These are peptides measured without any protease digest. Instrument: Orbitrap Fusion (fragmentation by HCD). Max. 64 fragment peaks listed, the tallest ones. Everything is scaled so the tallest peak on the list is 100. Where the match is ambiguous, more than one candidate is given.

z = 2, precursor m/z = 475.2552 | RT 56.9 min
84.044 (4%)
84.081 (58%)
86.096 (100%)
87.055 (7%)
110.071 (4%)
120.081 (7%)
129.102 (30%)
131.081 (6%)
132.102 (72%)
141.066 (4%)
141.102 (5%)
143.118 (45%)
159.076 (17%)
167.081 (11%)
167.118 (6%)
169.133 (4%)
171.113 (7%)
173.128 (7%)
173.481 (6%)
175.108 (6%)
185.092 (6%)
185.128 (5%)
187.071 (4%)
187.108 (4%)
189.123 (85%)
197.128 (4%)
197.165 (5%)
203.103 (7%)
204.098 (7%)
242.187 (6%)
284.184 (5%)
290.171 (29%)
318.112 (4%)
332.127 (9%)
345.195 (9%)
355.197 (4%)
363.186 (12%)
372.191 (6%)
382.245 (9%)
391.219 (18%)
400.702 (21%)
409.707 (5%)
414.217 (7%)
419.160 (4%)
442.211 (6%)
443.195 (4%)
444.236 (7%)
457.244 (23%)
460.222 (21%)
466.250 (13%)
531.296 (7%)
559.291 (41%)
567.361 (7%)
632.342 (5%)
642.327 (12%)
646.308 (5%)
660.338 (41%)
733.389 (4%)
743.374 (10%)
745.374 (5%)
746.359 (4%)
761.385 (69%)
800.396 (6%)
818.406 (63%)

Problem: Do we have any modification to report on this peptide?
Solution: None.

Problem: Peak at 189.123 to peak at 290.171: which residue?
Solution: Gap 101.048: threonine (T), residue mass 101.048.

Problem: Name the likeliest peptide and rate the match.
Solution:
1. KLCDVTTGL: 99%

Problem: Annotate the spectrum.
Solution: 132.102: y1; 189.123: y2; 290.171: y3; 391.219: y4; 242.187: b2; 345.195: b3; 460.222: b4; 559.291: b5; 660.338: b6; 761.385: b7; 818.406: b8; 409.707: b8++; 171.113: y2-H2O; 442.211: b4-H2O; 443.195: b4-NH3; 642.327: b6-H2O; 743.374: b7-H2O; 372.191: b7-H2O++; 800.396: b8-H2O; 400.702: b8-H2O++; 531.296: a5; 632.342: a6; 733.389: a7; 466.250: precursor-H2O++; 131.081: internal-TG-CO; 141.066: internal-TG-H2O; 159.076: internal-TG; 175.108: internal-TT-CO; 185.092: internal-TT-H2O; 203.103: internal-TT; 318.112: internal-CDV; 332.127: internal-LCD; 419.160: internal-CDVT; 84.081: imm K-NH3; 86.096: imm L/I

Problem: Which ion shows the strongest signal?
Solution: Peak at m/z 86.096, assigned imm L/I: the immonium ion of leucine or isoleucine.